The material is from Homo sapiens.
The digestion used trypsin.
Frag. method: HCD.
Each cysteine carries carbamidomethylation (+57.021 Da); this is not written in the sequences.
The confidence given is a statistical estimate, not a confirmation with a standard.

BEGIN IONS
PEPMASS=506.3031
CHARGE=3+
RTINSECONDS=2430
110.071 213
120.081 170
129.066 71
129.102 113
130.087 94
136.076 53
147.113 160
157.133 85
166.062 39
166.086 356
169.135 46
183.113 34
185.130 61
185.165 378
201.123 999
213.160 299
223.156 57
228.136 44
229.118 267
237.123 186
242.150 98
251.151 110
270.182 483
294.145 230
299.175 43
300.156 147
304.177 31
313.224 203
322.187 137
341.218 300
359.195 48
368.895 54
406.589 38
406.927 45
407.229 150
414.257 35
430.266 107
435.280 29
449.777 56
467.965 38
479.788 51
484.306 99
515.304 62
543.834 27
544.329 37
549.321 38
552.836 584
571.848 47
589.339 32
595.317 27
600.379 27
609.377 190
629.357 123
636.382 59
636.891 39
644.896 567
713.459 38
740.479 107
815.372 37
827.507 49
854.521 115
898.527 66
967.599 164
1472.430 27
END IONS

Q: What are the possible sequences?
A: DIALHLNPRLNIK - very high

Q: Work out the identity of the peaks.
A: [(201.123, "a2"), (552.836, "y9^2+"), (644.896, "y11^2+"), (341.218, "internal LNI"), (229.118, "b2"), (110.071, "H immonium"), (609.377, "y10^2+"), (967.599, "y8"), (147.113, "y1"), (300.156, "b3"), (322.187, "internal ALH"), (629.357, "b11^2+"), (854.521, "y7"), (129.102, "y1-18"), (251.151, "internal LH"), (430.266, "y11^3+"), (740.479, "y6"), (484.306, "y8^2+"), (130.087, "y1-17"), (157.133, "internal IA-28"), (185.130, "internal IA"), (636.382, "y11-17^2+"), (223.156, "internal LH-28"), (406.927, "y10^3+ M+1"), (228.136, "internal LN"), (406.589, "y10^3+"), (467.965, "y12^3+")]